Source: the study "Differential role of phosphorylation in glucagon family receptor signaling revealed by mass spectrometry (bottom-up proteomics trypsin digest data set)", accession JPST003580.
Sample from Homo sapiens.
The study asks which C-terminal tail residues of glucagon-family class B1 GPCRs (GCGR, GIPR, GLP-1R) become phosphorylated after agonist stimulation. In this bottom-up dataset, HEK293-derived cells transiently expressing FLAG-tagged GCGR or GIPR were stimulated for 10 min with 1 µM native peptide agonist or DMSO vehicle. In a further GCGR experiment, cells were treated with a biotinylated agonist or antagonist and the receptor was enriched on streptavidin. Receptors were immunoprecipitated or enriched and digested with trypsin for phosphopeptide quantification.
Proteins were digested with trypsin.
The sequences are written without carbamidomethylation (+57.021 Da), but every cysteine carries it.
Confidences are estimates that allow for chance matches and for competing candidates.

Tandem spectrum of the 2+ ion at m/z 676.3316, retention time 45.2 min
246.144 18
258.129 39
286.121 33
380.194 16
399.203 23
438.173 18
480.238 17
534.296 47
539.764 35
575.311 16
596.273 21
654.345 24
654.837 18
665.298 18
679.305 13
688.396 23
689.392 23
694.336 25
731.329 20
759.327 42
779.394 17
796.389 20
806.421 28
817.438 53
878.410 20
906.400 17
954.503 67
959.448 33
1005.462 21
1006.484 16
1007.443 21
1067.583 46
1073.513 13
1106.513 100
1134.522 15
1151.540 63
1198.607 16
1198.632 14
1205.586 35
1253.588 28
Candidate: VTSEELHYFVQ
Certainty: 0.99
Not ruled out: none in contention
PTMs: none
Molecular formula: C62H90N14O20
Precursor mass error: +2.3 ppm
Protein match: Cytochrome b-c1 complex subunit 2, mitochondrial (UQCRC2, P22695)
Organism: Homo sapiens
Measured neutral mass: 1350.649 Da
Termini: one end was not made by the enzyme
Residues the ladder does not order: V1-T2, S3-E5, L6-H7
Peak labels: 246.144 y2, 380.194 ELH internal, 796.389 b7, 806.421 y6, 959.448 b8, 1106.513 b9, 1134.522 y9-NH3, 1151.540 y9, 1205.586 b10